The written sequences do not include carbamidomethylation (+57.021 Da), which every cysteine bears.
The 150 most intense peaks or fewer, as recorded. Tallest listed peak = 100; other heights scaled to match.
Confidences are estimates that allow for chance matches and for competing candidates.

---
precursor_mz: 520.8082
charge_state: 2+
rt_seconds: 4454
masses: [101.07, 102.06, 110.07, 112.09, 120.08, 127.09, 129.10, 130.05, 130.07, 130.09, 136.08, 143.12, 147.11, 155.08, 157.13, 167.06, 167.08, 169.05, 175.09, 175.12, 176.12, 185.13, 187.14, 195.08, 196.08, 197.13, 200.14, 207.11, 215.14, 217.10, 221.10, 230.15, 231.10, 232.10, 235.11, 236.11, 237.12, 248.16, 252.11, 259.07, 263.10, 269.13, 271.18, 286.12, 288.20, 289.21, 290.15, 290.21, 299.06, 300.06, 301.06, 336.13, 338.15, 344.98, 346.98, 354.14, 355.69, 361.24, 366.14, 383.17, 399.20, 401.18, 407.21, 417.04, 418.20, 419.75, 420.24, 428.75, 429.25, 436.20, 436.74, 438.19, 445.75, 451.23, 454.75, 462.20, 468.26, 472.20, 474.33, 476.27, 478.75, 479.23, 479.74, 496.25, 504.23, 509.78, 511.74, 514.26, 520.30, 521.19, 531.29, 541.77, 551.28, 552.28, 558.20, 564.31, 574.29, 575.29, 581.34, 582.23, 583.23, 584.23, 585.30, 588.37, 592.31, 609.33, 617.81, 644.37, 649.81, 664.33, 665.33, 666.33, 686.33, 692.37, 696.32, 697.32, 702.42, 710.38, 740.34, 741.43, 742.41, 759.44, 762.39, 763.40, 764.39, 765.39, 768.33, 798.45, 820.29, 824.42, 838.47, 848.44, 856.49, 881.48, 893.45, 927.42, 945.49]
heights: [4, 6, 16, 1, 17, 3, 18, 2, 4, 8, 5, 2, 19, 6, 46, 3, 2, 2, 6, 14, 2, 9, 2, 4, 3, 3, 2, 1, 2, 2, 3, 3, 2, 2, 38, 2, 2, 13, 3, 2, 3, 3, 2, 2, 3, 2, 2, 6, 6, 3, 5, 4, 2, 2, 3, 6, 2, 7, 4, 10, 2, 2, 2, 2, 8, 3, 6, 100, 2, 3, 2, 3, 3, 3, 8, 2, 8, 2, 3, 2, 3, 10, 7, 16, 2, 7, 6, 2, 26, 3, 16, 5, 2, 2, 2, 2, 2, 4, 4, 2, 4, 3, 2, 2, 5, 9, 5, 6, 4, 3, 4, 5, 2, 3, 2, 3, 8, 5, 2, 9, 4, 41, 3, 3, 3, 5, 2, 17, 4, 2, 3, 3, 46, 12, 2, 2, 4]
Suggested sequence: AIPGNNILTK, near certain, 99%
Modifications: none
Molecular formula: C46H81N13O14
Share of listed intensity explained: 45%
Cleavages seen: 8 of 9
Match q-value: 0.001
Source protein: ATP synthase subunit 4, mitochondrial (ATP4, P05626)
Order not shown by the fragments: A1-I2
Fragment annotation:
428.75,y8++
856.49,y8
157.13,a2
759.44,y7
147.11,y1
129.10,y1-H2O
496.25,internal PGNNI
248.16,y2
383.17,internal PGNN
741.43,y7-H2O
185.13,b2
609.33,internal PGNNIL
702.42,y6
130.09,y1-NH3
361.24,y3
420.24,y8-NH3++
155.08,internal PG
742.41,y7-NH3
230.15,y2-H2O
127.09,internal PG-CO
419.75,y8-H2O++
838.47,y8-H2O
474.33,y4
197.13,internal LT-H2O
269.13,internal PGN
588.37,y5
429.25,y8++ isotope
399.20,internal GNNI
215.14,internal LT
187.14,internal LT-CO

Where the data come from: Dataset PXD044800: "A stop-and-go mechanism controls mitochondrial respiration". Organism: Saccharomyces cerevisiae. The sample: material: mitochondria. The sample was digested using trypsin. Which instrument? Orbitrap Exploris 480.